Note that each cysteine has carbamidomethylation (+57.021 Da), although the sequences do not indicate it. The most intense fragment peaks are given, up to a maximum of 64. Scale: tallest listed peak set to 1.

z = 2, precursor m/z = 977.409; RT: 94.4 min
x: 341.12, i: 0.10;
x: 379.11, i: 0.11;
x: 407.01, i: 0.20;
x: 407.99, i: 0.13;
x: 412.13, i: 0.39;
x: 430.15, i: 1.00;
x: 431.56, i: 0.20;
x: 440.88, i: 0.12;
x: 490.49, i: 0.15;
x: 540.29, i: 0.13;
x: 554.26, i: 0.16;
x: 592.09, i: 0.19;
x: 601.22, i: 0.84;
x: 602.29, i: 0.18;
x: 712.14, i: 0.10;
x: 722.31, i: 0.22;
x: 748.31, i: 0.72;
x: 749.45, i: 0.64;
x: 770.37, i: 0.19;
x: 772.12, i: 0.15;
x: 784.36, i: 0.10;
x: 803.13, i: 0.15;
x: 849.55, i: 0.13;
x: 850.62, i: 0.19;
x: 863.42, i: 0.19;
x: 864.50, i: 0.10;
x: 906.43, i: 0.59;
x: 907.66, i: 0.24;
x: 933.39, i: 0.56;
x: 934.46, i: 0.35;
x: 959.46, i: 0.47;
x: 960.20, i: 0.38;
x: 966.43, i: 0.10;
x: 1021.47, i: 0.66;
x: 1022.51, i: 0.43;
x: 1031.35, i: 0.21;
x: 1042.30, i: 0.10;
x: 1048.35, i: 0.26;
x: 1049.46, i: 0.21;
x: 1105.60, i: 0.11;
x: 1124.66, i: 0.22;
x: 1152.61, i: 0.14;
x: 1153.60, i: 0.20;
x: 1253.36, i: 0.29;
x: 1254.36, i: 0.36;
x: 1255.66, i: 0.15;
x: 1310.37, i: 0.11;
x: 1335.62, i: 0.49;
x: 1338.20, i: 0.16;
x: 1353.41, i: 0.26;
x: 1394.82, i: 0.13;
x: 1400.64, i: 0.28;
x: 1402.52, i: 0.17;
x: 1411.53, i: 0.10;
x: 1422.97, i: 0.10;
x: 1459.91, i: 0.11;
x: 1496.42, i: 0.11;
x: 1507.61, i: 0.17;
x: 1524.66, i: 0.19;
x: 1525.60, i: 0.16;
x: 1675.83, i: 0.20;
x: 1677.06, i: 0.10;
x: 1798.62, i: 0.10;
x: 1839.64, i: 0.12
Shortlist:
1. MM(+15.99)QFM(+15.99)TMDGTFGNPASR (65%)
2. M(+15.99)MQFM(+15.99)TMDGTFGNPASR (30%)
Species: Escherichia coli
Observed mass: 1952.803 Da
Fragment assignments under the best match:
430.15	y4
601.22	y6 +GN
748.31	y7 +F
849.55	y8 +T
906.43	y9 +G
1021.47	y10 +D
1152.61	y11 +M
1253.36	y12 +T
1400.64	y13 +M(+15.99)
1675.83	y15 +QF
407.01	b3 +MM(+15.99)Q
554.26	b4 +F
933.39	b7 +M(+15.99)TM
1048.35	b8 +D
1353.41	b11 +GTF
1524.66	b13 +GN
784.36	b6-H2O
1031.35	b8-NH3
1507.61	b13-NH3
379.11	a3
602.29	y6 isotope
934.46	b7 isotope
1022.51	y10 isotope
1049.46	b8 isotope
1525.60	b13 isotope

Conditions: The biological material was derived from Escherichia coli. The sample: material: cells. The proteins underwent trypsin digestion. Which instrument and fragmentation? LTQ Orbitrap Elite and CID. Fragments were measured at unit resolution, so match them within 0.5 m/z.